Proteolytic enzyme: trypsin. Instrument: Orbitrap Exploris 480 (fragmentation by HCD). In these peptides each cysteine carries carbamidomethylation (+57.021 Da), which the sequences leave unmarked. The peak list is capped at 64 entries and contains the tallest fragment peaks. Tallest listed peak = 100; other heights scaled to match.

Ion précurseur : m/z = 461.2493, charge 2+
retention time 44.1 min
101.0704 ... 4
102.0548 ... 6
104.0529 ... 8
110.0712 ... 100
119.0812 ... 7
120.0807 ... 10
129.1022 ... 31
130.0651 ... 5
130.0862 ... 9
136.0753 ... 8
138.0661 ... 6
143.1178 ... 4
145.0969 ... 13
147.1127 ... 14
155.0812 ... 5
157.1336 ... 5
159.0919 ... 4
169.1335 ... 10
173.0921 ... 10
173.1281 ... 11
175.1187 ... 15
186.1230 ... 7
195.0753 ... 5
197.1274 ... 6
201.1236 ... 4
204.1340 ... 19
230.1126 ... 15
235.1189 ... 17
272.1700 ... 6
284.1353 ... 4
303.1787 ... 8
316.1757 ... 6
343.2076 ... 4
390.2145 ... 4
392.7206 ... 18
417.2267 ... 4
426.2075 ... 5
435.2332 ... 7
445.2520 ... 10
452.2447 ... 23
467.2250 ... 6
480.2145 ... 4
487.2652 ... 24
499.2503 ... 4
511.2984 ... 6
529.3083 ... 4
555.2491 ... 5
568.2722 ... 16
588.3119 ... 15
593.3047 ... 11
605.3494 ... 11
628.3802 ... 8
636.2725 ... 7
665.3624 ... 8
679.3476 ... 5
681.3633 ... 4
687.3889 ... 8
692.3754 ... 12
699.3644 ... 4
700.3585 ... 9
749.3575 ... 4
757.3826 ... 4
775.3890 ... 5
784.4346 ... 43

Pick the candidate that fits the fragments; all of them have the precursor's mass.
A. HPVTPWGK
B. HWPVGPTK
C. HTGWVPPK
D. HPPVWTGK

Candidate A, HPVTPWGK.

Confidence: 99%
Fragment assignments: immonium H at 110.0712; y1-H2O at 129.1022; y1-NH3 at 130.0862; y1 at 147.1127; immonium W at 159.0919; internal-PV-CO at 169.1335; internal-VT-CO at 173.1281; y2-H2O at 186.1230; internal-PV at 197.1274; internal-VT at 201.1236; y2 at 204.1340; b2 at 235.1189; b3-H2O at 316.1757; y3 at 390.2145; y7^2 at 392.7206; b4-H2O at 417.2267; b4 at 435.2332; precursor-H2O^2 at 452.2447; y4 at 487.2652; y5 at 588.3119; b6-H2O at 700.3585; b7-H2O at 757.3826; b7 at 775.3890; y7 at 784.4346